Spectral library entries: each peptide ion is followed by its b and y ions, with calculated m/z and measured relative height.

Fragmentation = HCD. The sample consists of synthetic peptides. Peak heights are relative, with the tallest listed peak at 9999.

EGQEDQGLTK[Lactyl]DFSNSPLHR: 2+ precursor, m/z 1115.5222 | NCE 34
(175.119,5380) [y(1)],
(187.071,224) [b(2)],
(312.178,2800) [y(2)],
(315.130,1887) [b(3)],
(425.262,566) [y(3)],
(444.173,695) [b(4)],
(522.315,6816) [y(4)],
(559.199,592) [b(5)],
(609.347,3427) [y(5)],
(687.258,255) [b(6)],
(723.390,2357) [y(6)],
(744.279,710) [b(7)],
(772.397,541) [y(13)++],
(810.422,4995) [y(7)],
(857.364,324) [b(8)],
(957.490,9428) [y(8)],
(1022.490,269) [y(17)++],
(1072.517,8695) [y(9)],
(1272.633,5561) [y(10)],
(1373.681,9999) [y(11)],
(1486.765,2149) [y(12)],
(1543.786,6391) [y(13)],
(1671.845,821) [y(14)],
(1786.872,837) [y(15)],
(1915.914,452) [y(16)]

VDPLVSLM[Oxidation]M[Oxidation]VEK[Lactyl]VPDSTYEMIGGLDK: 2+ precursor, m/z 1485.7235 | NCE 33
(147.113,2425) [y(1)],
(262.140,2522) [y(2)],
(425.239,5717) [b(4)],
(489.267,7123) [y(5)],
(524.308,2859) [b(5)],
(602.351,3532) [y(6)],
(1425.657,9999) [y(13)]

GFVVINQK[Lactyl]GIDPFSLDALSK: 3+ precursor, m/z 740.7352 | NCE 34
(147.113,1330) [y(1)],
(205.097,6122) [b(2)],
(234.145,2224) [y(2)],
(304.166,9999) [b(3)],
(347.229,986) [y(3)],
(403.234,3391) [b(4)],
(418.266,2005) [y(4)],
(489.269,1532) [y(9)++],
(516.318,724) [b(5)],
(533.293,2434) [y(5)],
(622.338,327) [b(11)++],
(646.377,1749) [y(6)],
(733.409,5253) [y(7)],
(744.398,423) [b(13)++],
(758.420,357) [b(7)],
(880.477,2556) [y(8)],
(977.530,8383) [y(9)],
(1015.557,481) [b(9)],
(1092.557,3298) [y(10)],
(1205.641,635) [y(11)],
(1262.663,2685) [y(12)],
(1462.779,334) [y(13)]